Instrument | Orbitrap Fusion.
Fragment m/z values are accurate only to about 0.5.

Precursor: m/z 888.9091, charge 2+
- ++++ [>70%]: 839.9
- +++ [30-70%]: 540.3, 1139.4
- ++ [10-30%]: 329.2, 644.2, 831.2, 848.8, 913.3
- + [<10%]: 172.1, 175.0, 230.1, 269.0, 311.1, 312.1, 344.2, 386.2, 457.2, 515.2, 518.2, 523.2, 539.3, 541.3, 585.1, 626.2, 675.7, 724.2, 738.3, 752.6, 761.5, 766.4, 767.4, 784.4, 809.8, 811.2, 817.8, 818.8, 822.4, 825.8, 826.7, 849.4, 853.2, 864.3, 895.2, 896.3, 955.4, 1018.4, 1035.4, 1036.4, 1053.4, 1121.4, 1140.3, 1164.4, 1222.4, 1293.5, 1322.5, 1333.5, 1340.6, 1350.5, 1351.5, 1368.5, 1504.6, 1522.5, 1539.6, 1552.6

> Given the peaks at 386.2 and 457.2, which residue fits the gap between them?
The residue mass of alanine (A) is 71.0, which matches the gap of 71.0.

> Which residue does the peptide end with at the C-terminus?
R, arginine.

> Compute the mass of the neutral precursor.
Subtract 1.00728 from the m/z and multiply the result by 2: 1775.804 Da.

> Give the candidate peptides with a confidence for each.
(+229.16)-RAT(+79.97)PEPGDEGEPGR
Estimated confidence: secure
Lower-ranked matches: none close

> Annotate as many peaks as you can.
175.0 y(1), 329.2 y(3), 515.2 y(5), 644.2 y(6), 913.3 y(9), 1139.4 y(11), 386.2 b(1), 457.2 b(2), 864.3 b(5), 1018.4 b(7), 311.1 y(3)-H2O, 312.1 y(3)-NH3, 626.2 y(6)-H2O, 1222.4 y(12)-H3PO4, 1293.5 y(13)-H3PO4, 540.3 b(3)-H3PO4, 766.4 b(5)-H3PO4, 1035.4 b(8)-H3PO4, 1164.4 b(9)-H3PO4, 1350.5 b(11)-H3PO4, 1504.6 b(13)-H3PO4, 839.9 parent-H3PO4^2, 541.3 b(3)-H3PO4 isotope, 767.4 b(5)-H3PO4 isotope, 1036.4 b(8)-H3PO4 isotope, 1140.3 y(11) isotope, 1351.5 b(11)-H3PO4 isotope

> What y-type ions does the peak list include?
y1, y3, y5, y6, y9 and y11.

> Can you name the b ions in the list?
b1, b2, b5 and b7.

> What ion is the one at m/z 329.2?
For m/z 329.2, the assignment is y(3): the last 3 residues (PGR), charge 1+.